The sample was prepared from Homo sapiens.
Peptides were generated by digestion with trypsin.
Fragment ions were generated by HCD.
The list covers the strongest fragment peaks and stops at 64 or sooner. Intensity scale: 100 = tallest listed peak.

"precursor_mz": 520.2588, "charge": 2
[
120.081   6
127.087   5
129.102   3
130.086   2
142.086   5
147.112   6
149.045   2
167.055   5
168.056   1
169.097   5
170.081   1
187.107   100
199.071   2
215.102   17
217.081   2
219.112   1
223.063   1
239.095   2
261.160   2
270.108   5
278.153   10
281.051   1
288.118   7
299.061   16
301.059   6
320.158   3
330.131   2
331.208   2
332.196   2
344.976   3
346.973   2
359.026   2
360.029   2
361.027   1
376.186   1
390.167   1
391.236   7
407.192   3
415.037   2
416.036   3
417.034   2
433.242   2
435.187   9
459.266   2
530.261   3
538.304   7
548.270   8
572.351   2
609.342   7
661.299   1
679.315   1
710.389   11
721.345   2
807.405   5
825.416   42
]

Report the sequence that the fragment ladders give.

Since the precursor at m/z 520.2588 has charge 2+, its neutral mass is 1038.503 Da.

We read the y series from the C-terminus, starting from water plus a proton (19.018):
y1 147.112: +128.094 = K
y2 278.153: +131.041 = M
y3 391.236: +113.083 = L/I
y4 538.304: +147.068 = F
y5 609.342: +71.038 = A
y6 710.389: +101.047 = T
y7 825.416: +115.027 = D
The last y ion falls 214.09 short of MH+, which corresponds to a gap, perhaps D + V

We read the b series from the N-terminus, starting from a proton (1.007):
b2 215.102: +214.095 = a gap, perhaps D + V
b3 330.131: +115.029 = D

That gives <214.095>DTAFLMK; these steps do not settle the rest. L stands for leucine or isoleucine, which have the same mass.

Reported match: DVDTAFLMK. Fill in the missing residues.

DV accounts for the 214.095 gap (calc. 214.095).
Total: 1038.506 Da calculated, 1038.503 Da from the precursor.

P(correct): 99%
Fragment ions:
- 120.081: F immonium
- 129.102: y1-H2O
- 130.086: y1-NH3
- 147.112: y1
- 187.107: a2
- 199.071: int(DT-H2O)
- 215.102: b2
- 217.081: int(DT)
- 219.112: int(AF)
- 261.160: int(FL)
- 270.108: int(DTA-H2O)
- 278.153: y2
- 288.118: int(DTA)
- 320.158: int(TAF)
- 330.131: b3
- 332.196: int(AFL)
- 391.236: y3
- 433.242: int(TAFL)
- 435.187: int(DTAF)
- 538.304: y4
- 609.342: y5
- 710.389: y6
- 807.405: y7-H2O
- 825.416: y7